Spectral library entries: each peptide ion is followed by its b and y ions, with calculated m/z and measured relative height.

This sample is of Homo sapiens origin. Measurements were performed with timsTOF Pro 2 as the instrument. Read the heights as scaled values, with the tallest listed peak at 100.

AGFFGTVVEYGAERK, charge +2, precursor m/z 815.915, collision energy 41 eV
1355.6954 : 35 (y12),
1328.6157 : 47 (b13),
1208.6270 : 18 (y11),
1151.6055 : 34 (y10),
1050.5579 : 65 (y9),
951.4894 : 42 (y8),
852.4210 : 63 (y7),
779.4086 : 25 (b8),
723.3784 : 43 (y6),
680.3402 : 57 (b7),
581.2719 : 36 (b6),
560.3151 : 73 (y5),
480.2242 : 12 (b5),
423.2027 : 100 (b4),
276.1343 : 58 (b3)

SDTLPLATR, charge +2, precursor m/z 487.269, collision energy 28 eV
886.4993 : 14 (y8),
771.4723 : 20 (y7),
670.4246 : 32 (y6),
557.3406 : 100 (y5),
460.2878 : 13 (y4),
347.2037 : 17 (y3),
304.1139 : 13 (b3)

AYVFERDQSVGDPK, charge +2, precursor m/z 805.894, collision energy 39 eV
1367.6227 : 46 (b12),
1195.5742 : 74 (b10),
1001.5010 : 22 (y9),
881.4152 : 54 (b7),
766.3882 : 57 (b6),
602.3144 : 35 (y6),
334.1761 : 48 (b3),
244.1656 : 100 (y2)